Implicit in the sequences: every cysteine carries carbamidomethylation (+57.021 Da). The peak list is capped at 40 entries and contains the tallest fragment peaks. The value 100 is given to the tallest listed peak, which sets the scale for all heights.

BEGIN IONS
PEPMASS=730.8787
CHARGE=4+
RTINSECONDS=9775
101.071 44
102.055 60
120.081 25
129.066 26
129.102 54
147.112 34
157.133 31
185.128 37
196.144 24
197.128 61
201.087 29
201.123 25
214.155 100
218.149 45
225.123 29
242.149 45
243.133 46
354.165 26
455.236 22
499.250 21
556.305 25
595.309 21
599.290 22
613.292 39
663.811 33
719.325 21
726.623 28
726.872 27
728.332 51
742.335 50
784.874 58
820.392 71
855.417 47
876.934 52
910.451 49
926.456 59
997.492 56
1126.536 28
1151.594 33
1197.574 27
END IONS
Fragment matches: y1 at 147.112, y2 at 218.149, y5 at 613.292, y6 at 742.335, y7 at 855.417, y8 at 926.456, y9 at 997.492, y9++ at 499.250, y10 at 1126.536, y11 at 1197.574, y11++ at 599.290, y12++ at 663.811, y13++ at 728.332, y14++ at 784.874, y15++ at 820.392, y16++ at 876.934, b2 at 242.149, y1-H2O at 129.102, y2-NH3 at 201.123, y13-H2O++ at 719.325, b2-NH3 at 225.123, b3-NH3 at 354.165, b5-H2O at 595.309, b8-NH3 at 910.451, b8-H2O++ at 455.236, b10-NH3 at 1151.594, a1 at 101.071, a2 at 214.155, parent-NH3++++ at 726.623, internal LA-CO at 157.133, internal LA at 185.128, internal EA at 201.087, internal IE at 243.133, immonium E at 102.055, parent-NH3++++ isotope at 726.872
Interpretation: QIELEKADIQLALEEAEAALEHEEAK, 99%
Modifications: none
Molecular formula: C126H206N32O47
Theoretical neutral mass: 2919.4713 Da
Precursor mass error: +4.9 ppm
Intensity explained: 90%
Backbone bonds with an ion: 15 of 25
Precursor neutral mass: 2919.486 Da
Stretches of unproven order: Q1-I2, E3-Q10, H22-E24

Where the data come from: This one is from Homo sapiens. Proteins were proteolysed with trypsin. Ion dissociation was performed by HCD.